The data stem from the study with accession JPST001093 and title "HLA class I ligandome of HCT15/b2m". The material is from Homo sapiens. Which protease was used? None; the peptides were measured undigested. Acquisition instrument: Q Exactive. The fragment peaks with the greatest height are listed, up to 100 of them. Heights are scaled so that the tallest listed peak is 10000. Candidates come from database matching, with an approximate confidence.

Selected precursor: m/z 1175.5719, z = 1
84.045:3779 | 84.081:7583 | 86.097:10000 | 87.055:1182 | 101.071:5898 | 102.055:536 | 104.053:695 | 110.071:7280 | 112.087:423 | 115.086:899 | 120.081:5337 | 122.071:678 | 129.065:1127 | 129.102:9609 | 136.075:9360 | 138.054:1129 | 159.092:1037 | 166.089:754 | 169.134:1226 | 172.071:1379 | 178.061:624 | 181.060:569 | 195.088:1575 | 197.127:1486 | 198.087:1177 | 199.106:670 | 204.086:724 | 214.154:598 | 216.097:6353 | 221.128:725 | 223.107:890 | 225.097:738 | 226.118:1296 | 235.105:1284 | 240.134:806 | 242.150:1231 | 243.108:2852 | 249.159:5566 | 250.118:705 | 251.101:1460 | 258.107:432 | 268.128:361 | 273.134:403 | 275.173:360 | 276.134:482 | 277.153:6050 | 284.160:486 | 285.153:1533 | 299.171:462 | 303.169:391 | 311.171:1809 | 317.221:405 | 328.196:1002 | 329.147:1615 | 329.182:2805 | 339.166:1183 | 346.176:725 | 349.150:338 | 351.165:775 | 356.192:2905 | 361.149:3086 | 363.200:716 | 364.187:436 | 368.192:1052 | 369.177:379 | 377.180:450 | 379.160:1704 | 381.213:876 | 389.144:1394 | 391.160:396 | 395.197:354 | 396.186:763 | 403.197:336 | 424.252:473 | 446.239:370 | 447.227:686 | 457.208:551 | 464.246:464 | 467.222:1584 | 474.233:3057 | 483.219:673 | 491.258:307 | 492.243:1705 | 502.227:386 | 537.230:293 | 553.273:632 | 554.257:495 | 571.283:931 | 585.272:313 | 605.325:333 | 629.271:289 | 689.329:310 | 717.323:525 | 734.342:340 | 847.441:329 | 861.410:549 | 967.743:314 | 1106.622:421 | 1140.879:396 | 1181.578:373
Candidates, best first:
  IYSQLGNAYF (0.99)
Molecular formula: C56H78N12O16 | Theoretical neutral mass: 1174.5659 Da | Precursor error: -1.1 ppm | Explained intensity: 45% | Cleavages seen: 6 of 9 | Stretches of unproven order: I1-Y2, G6-A8
Explained peaks: 166.089 [y1], 329.147 [y2], 277.153 [b2], 364.187 [b3], 492.243 [b4], 605.325 [b5], 847.441 [b8], 249.159 [a2], 464.246 [a4], 243.108 [internal-GNA], 285.153 [internal-LGN], 299.171 [internal-QLG], 311.171 [internal-SQL-H2O], 329.182 [internal-SQL], 349.150 [internal-NAY], 356.192 [internal-LGNA], 361.149 [internal-YSQ-H2O], 379.160 [internal-YSQ], 84.045 [Imm-Q-NH3], 86.097 [Imm-L/I], 87.055 [Imm-N], 101.071 [Imm-Q], 120.081 [Imm-F], 136.075 [Imm-Y]